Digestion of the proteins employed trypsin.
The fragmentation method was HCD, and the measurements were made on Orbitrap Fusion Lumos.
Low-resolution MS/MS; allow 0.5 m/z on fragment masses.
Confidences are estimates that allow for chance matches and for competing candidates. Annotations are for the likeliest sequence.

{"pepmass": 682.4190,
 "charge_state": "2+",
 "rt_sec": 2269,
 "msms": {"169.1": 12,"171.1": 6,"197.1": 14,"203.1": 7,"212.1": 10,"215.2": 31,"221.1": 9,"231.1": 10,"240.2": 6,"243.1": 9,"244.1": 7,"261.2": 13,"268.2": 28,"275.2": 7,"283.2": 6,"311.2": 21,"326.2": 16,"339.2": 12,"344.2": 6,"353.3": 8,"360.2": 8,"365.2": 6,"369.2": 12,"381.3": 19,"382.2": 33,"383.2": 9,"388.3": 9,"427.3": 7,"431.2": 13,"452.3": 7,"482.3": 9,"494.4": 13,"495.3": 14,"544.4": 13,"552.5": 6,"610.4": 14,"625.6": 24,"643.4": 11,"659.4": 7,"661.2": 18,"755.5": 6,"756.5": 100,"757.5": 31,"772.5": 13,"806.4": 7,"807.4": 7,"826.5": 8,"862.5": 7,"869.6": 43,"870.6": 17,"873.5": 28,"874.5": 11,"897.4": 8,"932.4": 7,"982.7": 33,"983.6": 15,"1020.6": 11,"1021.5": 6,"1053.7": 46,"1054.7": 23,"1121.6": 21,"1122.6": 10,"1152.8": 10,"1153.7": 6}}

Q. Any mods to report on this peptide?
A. Yes, it carries carbamylation on the N-terminus.

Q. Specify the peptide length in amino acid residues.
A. The peptide has 13 residues.

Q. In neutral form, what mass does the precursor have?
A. 1362.823 Da, found by subtracting 1.00728 from the m/z and multiplying the difference by 2.

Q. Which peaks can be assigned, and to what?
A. 756.5 y7; 1053.7 y10; 869.6 y8; 982.7 y9; 382.2 b4; 757.5 y7 M+1; 625.6 y12++; 1054.7 y10 M+1; 311.2 b3; 870.6 y8 M+1; 983.6 y9 M+1; 495.3 b5; 212.1 b2; 1152.8 y11; 383.2 b4 M+1; 388.3 y3; 275.2 y2; 659.4 y6; 365.2 b4-NH3; 283.2 a3; 1153.7 y11 M+1

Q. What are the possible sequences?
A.
1. (+43.01)-APVAILPGVDIKK [probable]

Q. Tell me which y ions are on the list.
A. y2, y3, y6, y7, y8, y9, y10, y11 and y12.

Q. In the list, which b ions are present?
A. b2, b3, b4 and b5.

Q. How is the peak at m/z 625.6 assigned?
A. You are looking at y12++ at m/z 625.6, which corresponds to the last 12 residues (PVAILPGVDIKK), charge 2+.

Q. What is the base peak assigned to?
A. m/z 756.5 is labelled y7, which refers to the last 7 residues (PGVDIKK), charge 1+.